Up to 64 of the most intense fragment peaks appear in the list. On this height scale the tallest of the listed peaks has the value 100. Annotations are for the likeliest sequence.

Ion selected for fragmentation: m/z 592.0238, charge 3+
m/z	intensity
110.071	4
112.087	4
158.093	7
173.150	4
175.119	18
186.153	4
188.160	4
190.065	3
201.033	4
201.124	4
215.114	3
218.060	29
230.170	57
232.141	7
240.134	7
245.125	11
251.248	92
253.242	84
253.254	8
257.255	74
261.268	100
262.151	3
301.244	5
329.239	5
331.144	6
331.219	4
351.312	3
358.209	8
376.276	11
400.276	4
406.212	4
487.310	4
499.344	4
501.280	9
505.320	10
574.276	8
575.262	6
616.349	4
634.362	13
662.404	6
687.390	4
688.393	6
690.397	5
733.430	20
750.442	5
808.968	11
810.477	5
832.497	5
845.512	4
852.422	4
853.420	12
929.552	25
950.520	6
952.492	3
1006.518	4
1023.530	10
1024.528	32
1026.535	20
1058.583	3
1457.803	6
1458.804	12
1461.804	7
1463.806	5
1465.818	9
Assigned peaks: 230.170 is intact tag, 331.219 is a1, 358.209 is y4-H2O++, 376.276 is y1, 487.310 is y2-H2O, 505.320 is y2, 616.349 is y3-H2O, 634.362 is y3, 733.430 is y4, 832.497 is y5, 845.512 is b3, 929.552 is y6
Call: [+229.1629]-EK[+229.1629]EPVVEEK[+229.1629]
Probability: 90%
Lower-ranked matches: none
PTMs: a TMT 6/10/11-plex tag on the N-terminus, a TMT 6/10/11-plex tag on K2 and a TMT 6/10/11-plex tag on K9
Formula: C71[13C]12H139N14[15N]3O24
Share of listed intensity explained: 19%
Bond coverage: 6 of 8
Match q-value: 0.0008
Protein match: STE20-like kinase (MGAL_10B065022, A0A8B6CCH4)
Protein positions: 417-425
Taxon: Mytilus galloprovincialis
Order not shown by the fragments: E1-E3

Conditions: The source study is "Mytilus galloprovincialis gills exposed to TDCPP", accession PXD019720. Sample species: Mytilus galloprovincialis. Sample conditions: run type: fraction series; material: gills; mixed conditions: control, solvent control (acetone) and TDCPP 10 µg/L at 7 and 28 days; extract: high pH reversed-phase peptide fraction; fraction: fraction 3. Digestion was done with trypsin. Note that the instrument was LTQ Orbitrap Elite.